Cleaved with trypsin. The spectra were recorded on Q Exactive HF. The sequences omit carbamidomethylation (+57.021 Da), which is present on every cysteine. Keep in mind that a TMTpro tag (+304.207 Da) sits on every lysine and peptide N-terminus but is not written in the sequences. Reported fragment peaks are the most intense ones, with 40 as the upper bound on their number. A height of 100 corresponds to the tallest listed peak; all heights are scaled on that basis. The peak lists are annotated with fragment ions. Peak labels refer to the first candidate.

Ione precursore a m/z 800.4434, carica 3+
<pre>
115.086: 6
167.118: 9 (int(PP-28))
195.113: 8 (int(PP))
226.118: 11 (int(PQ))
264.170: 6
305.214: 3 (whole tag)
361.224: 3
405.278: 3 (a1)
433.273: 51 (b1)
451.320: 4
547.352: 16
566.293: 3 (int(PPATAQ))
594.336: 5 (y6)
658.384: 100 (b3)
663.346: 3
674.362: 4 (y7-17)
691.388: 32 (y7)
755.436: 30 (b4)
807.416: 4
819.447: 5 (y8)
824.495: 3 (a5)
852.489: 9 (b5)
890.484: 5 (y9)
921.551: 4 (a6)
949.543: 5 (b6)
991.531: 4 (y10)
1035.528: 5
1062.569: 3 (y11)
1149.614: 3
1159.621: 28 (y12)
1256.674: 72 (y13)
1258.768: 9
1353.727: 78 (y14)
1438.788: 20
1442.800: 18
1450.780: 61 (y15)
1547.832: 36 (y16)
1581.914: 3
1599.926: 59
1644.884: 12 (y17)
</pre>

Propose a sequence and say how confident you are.
QPQPPPPPPPATAQPPPGAPR (prob. 99%)

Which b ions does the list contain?
b1, b3, b4, b5 and b6.

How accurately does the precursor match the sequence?
The m/z calculates to 800.4433, so the error is +0.1 ppm.

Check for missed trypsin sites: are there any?
None.

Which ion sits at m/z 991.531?
Assignment for m/z 991.531: y10, i.e. the last 10 residues (TAQPPPGAPR), charge 1+.